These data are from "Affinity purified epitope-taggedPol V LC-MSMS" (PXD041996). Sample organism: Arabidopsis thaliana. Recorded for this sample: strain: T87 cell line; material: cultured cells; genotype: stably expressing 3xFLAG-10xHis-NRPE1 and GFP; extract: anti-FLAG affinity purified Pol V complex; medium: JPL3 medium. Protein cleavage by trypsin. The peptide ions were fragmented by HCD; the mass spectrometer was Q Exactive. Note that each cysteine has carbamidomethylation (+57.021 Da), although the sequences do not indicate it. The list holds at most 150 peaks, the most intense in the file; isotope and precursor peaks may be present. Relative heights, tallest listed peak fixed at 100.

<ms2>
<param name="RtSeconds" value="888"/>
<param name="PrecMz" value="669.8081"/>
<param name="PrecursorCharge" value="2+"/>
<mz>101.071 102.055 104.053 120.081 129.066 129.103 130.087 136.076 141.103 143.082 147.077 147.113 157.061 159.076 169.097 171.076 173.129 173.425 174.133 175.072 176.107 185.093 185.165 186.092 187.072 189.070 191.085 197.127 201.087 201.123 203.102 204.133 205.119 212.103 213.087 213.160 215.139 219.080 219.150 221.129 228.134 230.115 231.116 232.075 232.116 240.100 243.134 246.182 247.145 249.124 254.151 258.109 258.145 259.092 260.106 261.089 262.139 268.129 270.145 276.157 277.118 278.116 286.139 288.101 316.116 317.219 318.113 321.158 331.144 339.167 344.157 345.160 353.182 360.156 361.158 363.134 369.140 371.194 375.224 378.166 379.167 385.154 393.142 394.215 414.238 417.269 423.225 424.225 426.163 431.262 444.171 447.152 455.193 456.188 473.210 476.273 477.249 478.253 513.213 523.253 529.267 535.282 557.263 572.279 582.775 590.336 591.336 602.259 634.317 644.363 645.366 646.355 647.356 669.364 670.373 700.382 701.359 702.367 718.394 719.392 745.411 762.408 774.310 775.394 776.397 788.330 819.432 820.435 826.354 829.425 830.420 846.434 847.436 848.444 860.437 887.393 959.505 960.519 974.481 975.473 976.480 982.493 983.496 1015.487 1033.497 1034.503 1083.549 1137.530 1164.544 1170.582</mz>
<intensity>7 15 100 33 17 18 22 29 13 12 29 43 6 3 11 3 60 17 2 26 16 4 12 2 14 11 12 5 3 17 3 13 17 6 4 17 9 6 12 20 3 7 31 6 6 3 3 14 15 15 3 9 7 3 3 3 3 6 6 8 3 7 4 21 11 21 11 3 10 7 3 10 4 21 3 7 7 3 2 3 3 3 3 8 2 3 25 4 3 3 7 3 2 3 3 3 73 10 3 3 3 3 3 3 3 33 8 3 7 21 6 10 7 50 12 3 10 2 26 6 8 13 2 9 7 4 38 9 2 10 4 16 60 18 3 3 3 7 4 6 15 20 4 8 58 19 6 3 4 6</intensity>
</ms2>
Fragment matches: 147.113 = y1, 246.182 = y2, 317.219 = y3, 477.249 = y4, 590.336 = y5, 718.394 = y6, 847.436 = y7, 976.480 = y8, 1033.497 = y9, 1164.544 = y10, 582.775 = y10 2+, 175.072 = b2, 363.134 = b4, 129.103 = y1-H2O, 130.087 = y1-NH3, 829.425 = y7-H2O, 1015.487 = y9-H2O, 157.061 = b2-H2O, 288.101 = b3-H2O, 147.077 = a2, 278.116 = a3, 159.076 = int GE-CO, 187.072 = int GE, 189.070 = int MG, 191.085 = int SM-CO, 219.080 = int SM, 230.115 = int EQ-CO, 232.075 = int CA, 240.100 = int EQ-H2O, 258.109 = int EQ, 259.092 = int EE, 316.116 = int GEE, 318.113 = int MGE, 331.144 = int CAV, 345.160 = int ICA, 353.182 = int EQI-H2O, 371.194 = int EQI, 444.171 = int GEEQ, 101.071 = imm. Q, 102.055 = imm. E, 104.053 = imm. M, 478.253 = y4 13C, 591.336 = y5 13C, 719.392 = y6 13C, 848.444 = y7 13C, 1034.503 = y9 13C
Match: SSMGEEQICAVK (prob. 0.99)
Modified residues: only the fixed ones
Calculated monoisotopic mass: 1337.5955 Da
Precursor mass error: +4.6 ppm
Explained intensity: 47%
Neutral mass: 1337.602 Da